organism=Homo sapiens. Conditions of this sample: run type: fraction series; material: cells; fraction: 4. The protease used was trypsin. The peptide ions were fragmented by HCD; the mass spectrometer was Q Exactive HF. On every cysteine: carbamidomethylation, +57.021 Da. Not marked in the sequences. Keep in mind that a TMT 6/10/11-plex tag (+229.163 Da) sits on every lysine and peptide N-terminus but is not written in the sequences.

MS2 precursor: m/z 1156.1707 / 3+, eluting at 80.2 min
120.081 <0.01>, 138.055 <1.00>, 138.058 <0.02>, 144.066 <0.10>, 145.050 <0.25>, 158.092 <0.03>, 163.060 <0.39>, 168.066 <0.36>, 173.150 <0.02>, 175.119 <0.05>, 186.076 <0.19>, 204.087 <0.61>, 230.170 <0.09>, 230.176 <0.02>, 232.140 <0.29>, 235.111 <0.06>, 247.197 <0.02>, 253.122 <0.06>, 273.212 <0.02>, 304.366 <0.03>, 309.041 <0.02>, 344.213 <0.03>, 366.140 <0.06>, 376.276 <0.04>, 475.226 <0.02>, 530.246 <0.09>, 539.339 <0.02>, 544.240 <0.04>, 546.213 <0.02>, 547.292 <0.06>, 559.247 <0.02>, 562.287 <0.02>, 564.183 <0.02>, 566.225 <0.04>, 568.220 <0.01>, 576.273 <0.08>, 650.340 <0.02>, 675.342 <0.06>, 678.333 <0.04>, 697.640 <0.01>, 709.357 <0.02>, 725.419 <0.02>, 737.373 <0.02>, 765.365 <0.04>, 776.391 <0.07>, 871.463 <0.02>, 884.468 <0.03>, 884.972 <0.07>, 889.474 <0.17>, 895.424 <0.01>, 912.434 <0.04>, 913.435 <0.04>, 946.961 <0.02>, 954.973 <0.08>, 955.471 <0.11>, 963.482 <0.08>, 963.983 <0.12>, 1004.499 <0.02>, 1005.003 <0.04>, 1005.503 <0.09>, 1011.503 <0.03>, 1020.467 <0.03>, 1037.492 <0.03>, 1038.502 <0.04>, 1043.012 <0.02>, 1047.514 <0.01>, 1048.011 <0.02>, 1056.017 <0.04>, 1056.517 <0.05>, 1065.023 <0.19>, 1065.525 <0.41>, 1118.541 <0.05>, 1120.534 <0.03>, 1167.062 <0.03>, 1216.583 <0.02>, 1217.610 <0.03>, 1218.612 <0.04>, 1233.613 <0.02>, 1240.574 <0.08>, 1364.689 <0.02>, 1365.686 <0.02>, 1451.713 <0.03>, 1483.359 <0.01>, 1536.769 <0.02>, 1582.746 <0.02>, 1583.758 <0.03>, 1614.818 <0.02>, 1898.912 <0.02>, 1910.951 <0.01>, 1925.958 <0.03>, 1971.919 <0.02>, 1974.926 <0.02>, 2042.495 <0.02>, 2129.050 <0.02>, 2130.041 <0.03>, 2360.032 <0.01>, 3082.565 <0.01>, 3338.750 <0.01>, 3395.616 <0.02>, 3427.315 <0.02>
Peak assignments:
175.119  y1 +R
232.140  y2 +G
475.226  y4 +QD
576.273  y5 +T
675.342  y6 +V
776.391  y7 +T
889.474  y8 +L
1004.499  y9 +D
1118.541  y10 +N
1217.610  y11 +V
1364.689  y12 +F
1582.746  y14 +MS
344.213  b1 +N
562.287  b3 +MS
709.357  b4 +F
1037.492  b7 +VND
158.092  y1-NH3
559.247  y5-NH3
871.463  y8-H2O
1020.467  b7-NH3
1233.613  b9-H2O
138.055  ox HexNAc fragment
144.066  ox HexNAc fragment
168.066  ox HexNAc-2H2O
186.076  ox HexNAc-H2O
204.087  ox HexNAc
366.140  ox HexHexNAc
963.482  Y0²⁺
1065.023  Y1²⁺
1925.958  Y0
2129.050  Y1
120.081  imm(F)
230.170  tag ion
963.983  Y0²⁺ 13C
1038.502  b7 13C
1065.525  Y1²⁺ 13C
1218.612  y11 13C
1365.686  y12 13C
1583.758  y14 13C
2130.041  Y1 13C
First choice: N[+1540.5285]MSFVNDLTVTQDGR
Confidence: high
Chemical formula: C136[13C]4H229N24[15N]O73S
Calculated monoisotopic mass: 3465.4801 Da
Explained intensity: 64%
Source protein: Adipocyte plasma membrane-associated protein (APMAP, Q9HDC9)
Residues: 196-210
Protein's organism: Homo sapiens
Neutral mass: 3465.490 Da